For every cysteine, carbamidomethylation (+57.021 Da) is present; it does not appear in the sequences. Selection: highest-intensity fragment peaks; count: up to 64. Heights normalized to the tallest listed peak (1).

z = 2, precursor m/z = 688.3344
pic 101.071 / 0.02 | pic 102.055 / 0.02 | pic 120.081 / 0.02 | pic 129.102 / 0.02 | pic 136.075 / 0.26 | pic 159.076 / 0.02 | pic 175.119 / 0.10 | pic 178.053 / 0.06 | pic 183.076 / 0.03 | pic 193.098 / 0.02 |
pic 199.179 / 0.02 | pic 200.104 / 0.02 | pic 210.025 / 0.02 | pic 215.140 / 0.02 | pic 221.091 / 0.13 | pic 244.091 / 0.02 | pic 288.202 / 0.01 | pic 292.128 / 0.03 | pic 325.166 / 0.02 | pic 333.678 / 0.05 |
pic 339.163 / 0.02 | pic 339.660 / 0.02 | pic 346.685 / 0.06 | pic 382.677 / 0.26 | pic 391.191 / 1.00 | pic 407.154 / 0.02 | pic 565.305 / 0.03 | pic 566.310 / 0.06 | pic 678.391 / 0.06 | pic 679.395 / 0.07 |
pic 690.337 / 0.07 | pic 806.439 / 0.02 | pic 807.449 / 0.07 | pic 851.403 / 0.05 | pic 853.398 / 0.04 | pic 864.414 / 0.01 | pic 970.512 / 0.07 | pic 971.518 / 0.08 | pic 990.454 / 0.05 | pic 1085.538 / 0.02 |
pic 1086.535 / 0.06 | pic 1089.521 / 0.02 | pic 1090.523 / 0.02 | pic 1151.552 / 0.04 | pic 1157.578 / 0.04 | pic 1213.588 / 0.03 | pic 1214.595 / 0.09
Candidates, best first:
1. YGADYQINYLR (0.99)
Mods: none
Chemical formula: C63H90N16O19
Theoretical neutral mass: 1374.6568 Da
Precursor error: -1.9 ppm
Cleavages seen: 7 of 10
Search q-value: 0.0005
Neutral mass: 1374.654 Da
Order not fixed by the main ion series: Y1-G2, Y5-Q6, N8-Y9
Fragment ions: 175.119 -> y1 | 288.202 -> y2 | 565.305 -> y4 | 678.391 -> y5 | 221.091 -> b2 | 292.128 -> b3 | 407.154 -> b4 | 193.098 -> a2 | 244.091 -> internal-GAD | 101.071 -> imm Q | 136.075 -> imm Y

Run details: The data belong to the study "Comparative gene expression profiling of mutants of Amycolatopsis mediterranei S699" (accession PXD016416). The sample was sourced from Amycolatopsis mediterranei S699. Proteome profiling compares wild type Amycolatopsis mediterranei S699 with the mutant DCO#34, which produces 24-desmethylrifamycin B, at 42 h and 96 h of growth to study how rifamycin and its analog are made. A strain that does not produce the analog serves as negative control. Sample details: material: cells. Digested with trypsin. For these measurements the instrument was Q Exactive.